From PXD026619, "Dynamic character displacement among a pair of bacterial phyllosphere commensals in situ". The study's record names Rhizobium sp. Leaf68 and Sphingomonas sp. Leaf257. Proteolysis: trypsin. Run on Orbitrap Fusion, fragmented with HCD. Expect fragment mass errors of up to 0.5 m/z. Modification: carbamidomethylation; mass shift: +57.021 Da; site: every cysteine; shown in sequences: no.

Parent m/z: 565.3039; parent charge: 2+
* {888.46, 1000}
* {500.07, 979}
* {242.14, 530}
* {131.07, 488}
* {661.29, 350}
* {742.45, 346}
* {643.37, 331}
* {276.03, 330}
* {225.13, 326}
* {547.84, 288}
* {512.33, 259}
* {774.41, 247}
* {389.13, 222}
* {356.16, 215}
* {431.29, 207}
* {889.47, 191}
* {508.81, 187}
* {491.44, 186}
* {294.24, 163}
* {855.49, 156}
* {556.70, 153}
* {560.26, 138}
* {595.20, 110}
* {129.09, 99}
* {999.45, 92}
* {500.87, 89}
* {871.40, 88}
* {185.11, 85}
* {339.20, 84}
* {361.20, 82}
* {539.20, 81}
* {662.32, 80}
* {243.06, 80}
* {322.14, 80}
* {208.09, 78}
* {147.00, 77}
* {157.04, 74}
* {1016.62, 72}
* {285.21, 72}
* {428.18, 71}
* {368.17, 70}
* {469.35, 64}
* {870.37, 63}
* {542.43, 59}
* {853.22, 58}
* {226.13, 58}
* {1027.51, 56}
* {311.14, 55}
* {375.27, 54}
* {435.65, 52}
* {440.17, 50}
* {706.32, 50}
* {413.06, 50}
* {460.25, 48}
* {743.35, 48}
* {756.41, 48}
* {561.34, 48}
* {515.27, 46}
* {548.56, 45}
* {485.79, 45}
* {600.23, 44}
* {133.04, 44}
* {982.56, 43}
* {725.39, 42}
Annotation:
147.00	y_1
294.24	y_2
431.29	y_3
560.26	y_4
661.29	y_5
774.41	y_6
888.46	y_7
1016.62	y_8
508.81	y_8++
242.14	b_2
356.16	b_3
469.35	b_4
129.09	y_1-H2O
756.41	y_6-H2O
870.37	y_7-H2O
871.40	y_7-NH3
999.45	y_8-NH3
225.13	b_2-NH3
339.20	b_3-NH3
561.34	y_4 isotope
662.32	y_5 isotope
889.47	y_7 isotope
Suggested sequence: IQNLTEHFK (99%)
Mods: none; Elemental formula: C51H80N14O15; Monoisotopic mass: 1128.5928 Da; Intensity explained: 44%; Protein: 30S ribosomal protein S15 (rpsO, A0ABU5LQN5); Location: 36-44; Precursor neutral mass: 1128.593 Da